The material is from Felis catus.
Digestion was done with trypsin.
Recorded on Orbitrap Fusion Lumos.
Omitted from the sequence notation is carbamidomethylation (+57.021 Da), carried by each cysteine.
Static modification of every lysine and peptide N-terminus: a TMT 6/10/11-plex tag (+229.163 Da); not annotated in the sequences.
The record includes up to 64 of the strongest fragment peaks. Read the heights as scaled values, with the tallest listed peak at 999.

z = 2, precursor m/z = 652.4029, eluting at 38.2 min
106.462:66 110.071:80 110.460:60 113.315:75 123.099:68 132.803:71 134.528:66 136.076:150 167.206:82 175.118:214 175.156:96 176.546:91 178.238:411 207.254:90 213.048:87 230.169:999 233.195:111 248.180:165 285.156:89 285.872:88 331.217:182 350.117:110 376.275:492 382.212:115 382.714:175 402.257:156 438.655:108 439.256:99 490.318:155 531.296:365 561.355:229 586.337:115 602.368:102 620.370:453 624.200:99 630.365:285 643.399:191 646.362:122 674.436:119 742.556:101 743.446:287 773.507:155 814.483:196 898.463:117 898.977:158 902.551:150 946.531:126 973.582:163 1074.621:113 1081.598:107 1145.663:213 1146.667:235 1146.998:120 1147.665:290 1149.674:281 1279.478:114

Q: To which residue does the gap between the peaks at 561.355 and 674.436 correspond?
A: Between the peaks lies a gap of 113.081, matching leucine or isoleucine (L/I), for which the residue mass is 113.084.

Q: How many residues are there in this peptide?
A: Residue count: 8.

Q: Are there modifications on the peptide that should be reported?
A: Negative.

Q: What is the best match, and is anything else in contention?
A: TAEVLANK
Certainty: 0.99

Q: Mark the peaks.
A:
  230.169 cleaved tag
  331.217 b1
  376.275 y1
  402.257 b2
  490.318 y2
  531.296 b3
  561.355 y3
  602.368 a4
  630.365 b4
  643.399 prec-H2O^2+
  674.436 y4
  743.446 b5
  773.507 y5
  814.483 b6
  902.551 y6
  973.582 y7

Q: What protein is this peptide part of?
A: AAA+ ATPase domain-containing protein (DYNC1H1, A0ABI7XU61), residues 2061 to 2068.